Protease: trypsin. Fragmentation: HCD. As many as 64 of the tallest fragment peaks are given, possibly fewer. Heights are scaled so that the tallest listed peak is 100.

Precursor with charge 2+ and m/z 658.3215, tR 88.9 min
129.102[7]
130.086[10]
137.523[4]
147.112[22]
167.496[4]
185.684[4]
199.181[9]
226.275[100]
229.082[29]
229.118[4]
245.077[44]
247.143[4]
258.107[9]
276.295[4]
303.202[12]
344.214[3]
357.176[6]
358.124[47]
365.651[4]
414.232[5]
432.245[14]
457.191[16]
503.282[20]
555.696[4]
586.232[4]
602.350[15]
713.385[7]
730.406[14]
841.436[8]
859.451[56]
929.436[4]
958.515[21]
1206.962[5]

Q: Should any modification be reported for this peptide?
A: Yes, the peptide bears acetylation on the N-terminus.

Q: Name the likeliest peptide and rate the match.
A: (ac)-ADEVEQVAEGVK
Estimated probability: 99%

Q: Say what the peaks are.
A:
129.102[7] y1-H2O
130.086[10] y1-NH3
137.523[4] unknown
147.112[22] y1
167.496[4] unknown
185.684[4] unknown
199.181[9] unknown
226.275[100] unknown
229.082[29] b2
229.118[4] int EV
245.077[44] int DE
247.143[4] unknown
258.107[9] int EQ
276.295[4] unknown
303.202[12] y3
344.214[3] unknown
357.176[6] int VEQ
358.124[47] b3
365.651[4] unknown
414.232[5] y4-H2O
432.245[14] y4
457.191[16] b4
503.282[20] y5
555.696[4] unknown
586.232[4] b5
602.350[15] y6
713.385[7] y7-NH3
730.406[14] y7
841.436[8] y8-H2O
859.451[56] y8
929.436[4] unknown
958.515[21] y9
1206.962[5] unknown

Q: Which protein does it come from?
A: Eukaryotic translation initiation factor 2 subunit beta (CHLRE_12g531550v5, A0A2K3D4U8, Chlamydomonas reinhardtii), residues 2 to 13.

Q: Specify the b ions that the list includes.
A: b2, b3, b4 and b5.

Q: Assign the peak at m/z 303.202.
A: m/z 303.202: y3, the last 3 residues (GVK), charge 1+.

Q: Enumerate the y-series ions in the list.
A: y1, y3, y4, y5, y6, y7, y8 and y9.